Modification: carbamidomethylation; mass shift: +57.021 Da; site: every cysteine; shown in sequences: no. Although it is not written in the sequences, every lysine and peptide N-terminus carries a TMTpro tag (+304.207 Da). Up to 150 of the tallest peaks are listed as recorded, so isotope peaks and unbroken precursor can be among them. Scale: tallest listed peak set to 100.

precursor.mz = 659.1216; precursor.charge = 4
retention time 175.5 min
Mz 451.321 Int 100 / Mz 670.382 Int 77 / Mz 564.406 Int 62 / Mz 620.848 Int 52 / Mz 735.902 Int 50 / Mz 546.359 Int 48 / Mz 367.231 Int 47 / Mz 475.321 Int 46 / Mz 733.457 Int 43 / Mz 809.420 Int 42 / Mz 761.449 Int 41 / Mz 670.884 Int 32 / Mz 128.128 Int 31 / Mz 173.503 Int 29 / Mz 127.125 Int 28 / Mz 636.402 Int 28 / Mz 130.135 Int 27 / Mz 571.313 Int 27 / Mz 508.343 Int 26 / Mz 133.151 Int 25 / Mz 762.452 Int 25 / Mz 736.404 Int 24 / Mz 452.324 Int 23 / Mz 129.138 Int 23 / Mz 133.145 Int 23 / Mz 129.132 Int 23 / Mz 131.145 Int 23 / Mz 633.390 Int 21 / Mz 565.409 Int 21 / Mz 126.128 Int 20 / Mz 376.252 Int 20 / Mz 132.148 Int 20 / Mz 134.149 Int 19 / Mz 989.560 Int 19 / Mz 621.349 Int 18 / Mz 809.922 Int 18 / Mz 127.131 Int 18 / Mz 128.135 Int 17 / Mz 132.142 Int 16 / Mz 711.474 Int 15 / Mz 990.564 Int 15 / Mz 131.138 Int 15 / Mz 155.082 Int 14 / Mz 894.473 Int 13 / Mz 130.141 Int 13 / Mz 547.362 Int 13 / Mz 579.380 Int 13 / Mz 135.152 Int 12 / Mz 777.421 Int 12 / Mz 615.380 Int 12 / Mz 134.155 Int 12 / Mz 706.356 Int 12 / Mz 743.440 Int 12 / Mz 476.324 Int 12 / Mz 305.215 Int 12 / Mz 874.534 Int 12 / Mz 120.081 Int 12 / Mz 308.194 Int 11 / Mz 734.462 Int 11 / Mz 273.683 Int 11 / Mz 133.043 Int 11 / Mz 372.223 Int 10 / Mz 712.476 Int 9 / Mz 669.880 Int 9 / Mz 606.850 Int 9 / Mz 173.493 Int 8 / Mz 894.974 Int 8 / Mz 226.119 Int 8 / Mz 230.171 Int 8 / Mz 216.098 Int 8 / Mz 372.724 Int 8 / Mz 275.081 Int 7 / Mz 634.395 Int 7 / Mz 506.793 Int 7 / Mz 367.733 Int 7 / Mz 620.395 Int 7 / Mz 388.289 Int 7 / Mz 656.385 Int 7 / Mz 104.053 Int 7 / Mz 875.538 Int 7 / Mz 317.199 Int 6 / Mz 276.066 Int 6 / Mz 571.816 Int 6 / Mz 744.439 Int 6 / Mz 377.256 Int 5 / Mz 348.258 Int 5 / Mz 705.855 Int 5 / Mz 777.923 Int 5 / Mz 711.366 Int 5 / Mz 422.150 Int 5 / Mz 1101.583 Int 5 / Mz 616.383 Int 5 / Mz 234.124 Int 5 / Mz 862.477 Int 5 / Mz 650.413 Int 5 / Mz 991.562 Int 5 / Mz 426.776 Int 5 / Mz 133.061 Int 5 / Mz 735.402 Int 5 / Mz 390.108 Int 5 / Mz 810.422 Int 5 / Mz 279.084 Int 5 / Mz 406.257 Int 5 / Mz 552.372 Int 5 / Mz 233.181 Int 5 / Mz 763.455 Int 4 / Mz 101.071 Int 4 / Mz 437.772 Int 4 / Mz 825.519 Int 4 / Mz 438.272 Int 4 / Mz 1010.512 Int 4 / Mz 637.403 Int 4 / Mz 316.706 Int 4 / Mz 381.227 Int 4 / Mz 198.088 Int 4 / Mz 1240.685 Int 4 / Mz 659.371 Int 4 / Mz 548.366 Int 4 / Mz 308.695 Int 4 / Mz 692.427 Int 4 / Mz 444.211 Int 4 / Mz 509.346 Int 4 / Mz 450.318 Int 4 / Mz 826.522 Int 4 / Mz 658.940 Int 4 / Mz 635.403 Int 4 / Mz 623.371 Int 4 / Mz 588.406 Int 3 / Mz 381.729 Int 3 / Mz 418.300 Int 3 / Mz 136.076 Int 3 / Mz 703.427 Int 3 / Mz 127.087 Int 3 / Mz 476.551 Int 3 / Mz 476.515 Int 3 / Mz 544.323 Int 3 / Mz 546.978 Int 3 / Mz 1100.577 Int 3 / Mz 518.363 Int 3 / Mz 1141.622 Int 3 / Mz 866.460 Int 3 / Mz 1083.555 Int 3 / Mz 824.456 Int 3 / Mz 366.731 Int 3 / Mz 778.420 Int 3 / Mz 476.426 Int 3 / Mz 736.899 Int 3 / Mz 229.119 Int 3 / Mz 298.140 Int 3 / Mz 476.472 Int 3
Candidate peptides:
1) KDCEVVMM[Oxidation]IGLPGAGK (98%)
PTMs: oxidation on M8; Elemental formula: C96[13C]21H200N22[15N]6O32S3; Calculated monoisotopic mass: 2632.4572 Da; Precursor mass error: +0.0 ppm; Intensity explained: 58%; Bond coverage: 13 of 15; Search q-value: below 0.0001; Source protein: Heterogeneous nuclear ribonucleoprotein U (Hnrnpu, Q8VEK3); Position in protein: 471-486; Taxon: Mus musculus; Order taken from the database: K1-D2, I9-G10
Marked peaks: 104.05 is immonium M, 126.13 is reporter, 127.09 is internal-PG-CO, 127.13 is reporter, 127.13 is reporter, 128.13 is reporter, 128.14 is reporter, 129.13 is reporter, 129.14 is reporter, 130.14 is reporter, 130.14 is reporter, 131.14 is reporter, 131.15 is reporter, 132.14 is reporter, 132.15 is reporter, 133.04 is immonium C(cam), 133.15 is reporter, 133.15 is reporter, 134.15 is reporter, 134.16 is reporter, 135.15 is reporter, 155.08 is internal-PG, 226.12 is internal-PGA, 229.12 is internal-EV, 276.07 is internal-DC, 279.08 is internal-MM[Oxidation], 305.22 is intact tag, 367.23 is y(5)++, 367.73 is y(5)++ iso1, 426.78 is b(2)++, 451.32 is y(1), 452.32 is y(1) iso1, 506.79 is b(3)++, 508.34 is y(2), 509.35 is y(2) iso1, 571.31 is b(4)++, 571.82 is b(4)++ iso1, 579.38 is y(3), 620.85 is b(5)++, 621.35 is b(5)++ iso1, 636.40 is y(4), 637.40 is y(4) iso1, 670.38 is b(6)++, 670.88 is b(6)++ iso1, 733.46 is y(5), 734.46 is y(5) iso1, 735.90 is b(7)++, 736.40 is b(7)++ iso1, 736.90 is b(7)++ iso2, 809.42 is b(8)++, 809.92 is b(8)++ iso1, 810.42 is b(8)++ iso2, 894.47 is b(10)++, 894.97 is b(10)++ iso1, 1141.62 is b(4), 1240.69 is b(5)
Likely co-fragmented peptide: AVASQLDCNFLK [z=3] - 475.32 is b(2), 546.36 is b(3), 564.41 is y(2), 633.39 is b(4), 711.47 is y(3), 761.45 is b(5), 825.52 is y(4), 874.53 is b(6), 989.56 is b(7), 1100.58 is y(6)

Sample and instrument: Source species: Mus musculus. The protease used was trypsin. Setup: Orbitrap Fusion, HCD.